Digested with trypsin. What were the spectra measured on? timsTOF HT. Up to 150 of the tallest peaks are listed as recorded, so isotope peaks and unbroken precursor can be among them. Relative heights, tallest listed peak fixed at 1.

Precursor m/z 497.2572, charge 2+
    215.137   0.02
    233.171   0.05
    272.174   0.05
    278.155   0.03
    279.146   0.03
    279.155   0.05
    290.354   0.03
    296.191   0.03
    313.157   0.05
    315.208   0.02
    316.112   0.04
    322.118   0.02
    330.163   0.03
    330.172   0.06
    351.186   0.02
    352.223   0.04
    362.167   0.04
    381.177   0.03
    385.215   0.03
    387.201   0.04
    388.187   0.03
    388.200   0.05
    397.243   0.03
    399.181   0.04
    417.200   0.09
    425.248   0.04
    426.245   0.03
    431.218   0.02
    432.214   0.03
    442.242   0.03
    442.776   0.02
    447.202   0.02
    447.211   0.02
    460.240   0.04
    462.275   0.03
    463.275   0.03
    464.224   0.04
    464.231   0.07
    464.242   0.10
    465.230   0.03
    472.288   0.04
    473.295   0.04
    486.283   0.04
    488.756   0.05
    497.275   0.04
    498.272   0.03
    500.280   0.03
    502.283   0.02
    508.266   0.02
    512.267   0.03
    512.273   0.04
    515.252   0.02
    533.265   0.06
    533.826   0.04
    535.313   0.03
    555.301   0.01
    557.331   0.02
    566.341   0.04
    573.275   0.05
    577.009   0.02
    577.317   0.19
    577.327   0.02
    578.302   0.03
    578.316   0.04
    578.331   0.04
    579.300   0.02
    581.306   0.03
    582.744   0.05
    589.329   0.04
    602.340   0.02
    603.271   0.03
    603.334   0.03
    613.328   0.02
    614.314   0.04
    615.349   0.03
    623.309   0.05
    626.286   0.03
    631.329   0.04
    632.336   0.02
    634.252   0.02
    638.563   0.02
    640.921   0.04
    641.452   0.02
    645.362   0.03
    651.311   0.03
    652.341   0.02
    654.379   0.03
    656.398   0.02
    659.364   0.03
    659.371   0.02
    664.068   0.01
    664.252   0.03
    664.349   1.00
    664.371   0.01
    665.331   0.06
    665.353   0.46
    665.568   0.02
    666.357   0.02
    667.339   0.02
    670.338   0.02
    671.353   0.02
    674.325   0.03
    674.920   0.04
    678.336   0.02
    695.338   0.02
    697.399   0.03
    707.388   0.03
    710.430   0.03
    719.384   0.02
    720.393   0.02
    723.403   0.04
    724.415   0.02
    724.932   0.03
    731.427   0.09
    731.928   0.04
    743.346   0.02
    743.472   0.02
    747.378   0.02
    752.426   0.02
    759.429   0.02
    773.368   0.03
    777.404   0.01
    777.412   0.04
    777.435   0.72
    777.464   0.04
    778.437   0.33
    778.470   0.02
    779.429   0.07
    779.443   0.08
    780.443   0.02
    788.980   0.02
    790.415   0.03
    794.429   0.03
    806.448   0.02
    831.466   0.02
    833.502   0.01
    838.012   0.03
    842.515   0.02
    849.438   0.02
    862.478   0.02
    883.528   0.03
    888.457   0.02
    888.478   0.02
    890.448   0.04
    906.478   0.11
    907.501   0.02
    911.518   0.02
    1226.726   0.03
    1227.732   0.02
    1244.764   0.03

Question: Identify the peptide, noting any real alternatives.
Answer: SEISIWMK [firm, 99%]

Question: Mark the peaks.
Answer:
  278.155 y2
  464.231 y3
  577.317 y4
  664.349 y5
  777.435 y6
  906.478 y7
  330.163 b3
  417.200 b4
  447.211 y3-17
  759.429 y6-18
  888.478 y7-18
  512.273 b5-18
  387.201 internal SIW
  465.230 y3 M+1
  578.316 y4 M+1
  665.353 y5 M+1
  666.357 y5 M+2
  778.437 y6 M+1
  779.443 y6 M+2
  780.443 y6 M+3

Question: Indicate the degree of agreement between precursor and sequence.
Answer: The error is -0.3 ppm, given a calculated m/z of 497.2573.

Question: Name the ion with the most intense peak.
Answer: What appears at m/z 664.349 is y5, namely the last 5 residues (SIWMK), charge 1+.

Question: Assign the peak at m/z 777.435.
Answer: That's y6 at m/z 777.435, in other words the last 6 residues (ISIWMK), charge 1+.